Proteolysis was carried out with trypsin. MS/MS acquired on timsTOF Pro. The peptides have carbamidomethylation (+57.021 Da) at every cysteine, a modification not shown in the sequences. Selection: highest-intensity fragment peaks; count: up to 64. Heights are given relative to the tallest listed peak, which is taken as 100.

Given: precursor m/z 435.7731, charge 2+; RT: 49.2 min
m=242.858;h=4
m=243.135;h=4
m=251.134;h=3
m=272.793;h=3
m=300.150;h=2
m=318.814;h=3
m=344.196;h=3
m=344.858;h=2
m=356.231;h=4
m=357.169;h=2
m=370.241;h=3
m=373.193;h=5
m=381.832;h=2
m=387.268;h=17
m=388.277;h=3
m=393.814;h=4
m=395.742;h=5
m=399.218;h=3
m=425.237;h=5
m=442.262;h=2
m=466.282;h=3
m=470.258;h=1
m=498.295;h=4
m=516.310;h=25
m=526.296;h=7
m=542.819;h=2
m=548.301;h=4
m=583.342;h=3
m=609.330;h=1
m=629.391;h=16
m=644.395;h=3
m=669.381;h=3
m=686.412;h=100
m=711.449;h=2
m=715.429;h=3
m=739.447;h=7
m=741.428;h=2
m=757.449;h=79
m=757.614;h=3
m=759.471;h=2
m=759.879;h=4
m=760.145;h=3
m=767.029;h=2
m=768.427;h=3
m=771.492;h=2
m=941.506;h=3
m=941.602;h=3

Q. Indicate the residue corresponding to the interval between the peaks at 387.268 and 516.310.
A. The spacing of 129.042 matches glutamate (E), whose residue mass is 129.043.

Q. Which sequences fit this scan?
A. LQLEVIR
Assignment confidence: very high, 98%

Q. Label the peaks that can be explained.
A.
| m/z | ion |
|---|---|
| 370.241 | y3-NH3 |
| 387.268 | y3 |
| 470.258 | internal-QLEV |
| 498.295 | y4-H2O |
| 516.310 | y4 |
| 583.342 | b5 |
| 629.391 | y5 |
| 757.449 | y6 |

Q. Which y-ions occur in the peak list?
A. y3, y4, y5 and y6.

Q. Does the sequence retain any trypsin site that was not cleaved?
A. Zero missed sites.